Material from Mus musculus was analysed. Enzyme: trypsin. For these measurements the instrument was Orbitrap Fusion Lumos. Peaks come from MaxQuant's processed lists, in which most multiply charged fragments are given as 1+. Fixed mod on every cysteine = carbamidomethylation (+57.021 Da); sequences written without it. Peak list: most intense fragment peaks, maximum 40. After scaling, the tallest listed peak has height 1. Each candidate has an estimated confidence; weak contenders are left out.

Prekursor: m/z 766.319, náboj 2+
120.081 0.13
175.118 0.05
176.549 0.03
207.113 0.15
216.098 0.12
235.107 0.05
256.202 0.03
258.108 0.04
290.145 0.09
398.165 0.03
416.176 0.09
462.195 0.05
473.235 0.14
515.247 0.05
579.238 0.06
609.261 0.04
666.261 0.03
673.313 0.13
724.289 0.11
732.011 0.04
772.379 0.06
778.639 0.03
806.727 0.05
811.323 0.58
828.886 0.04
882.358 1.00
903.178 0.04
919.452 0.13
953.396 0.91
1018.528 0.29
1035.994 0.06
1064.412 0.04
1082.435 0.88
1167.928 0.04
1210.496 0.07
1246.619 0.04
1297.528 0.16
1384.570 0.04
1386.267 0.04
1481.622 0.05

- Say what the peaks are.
  immonium F 120.081
y1 175.118
a2 207.113
SQ internal 216.098
b2 235.107
QE internal 258.108
y2 290.145
SQEA internal 416.176
y4 462.195
b5 579.238
y5 609.261
y6 724.289
y7 811.323
y8 882.358
y9 953.396
y10 1082.435
y11 1210.496
y12 1297.528
y13 1384.570

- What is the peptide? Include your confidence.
  FSSQEAASS(fo)FGDDR, good, 90%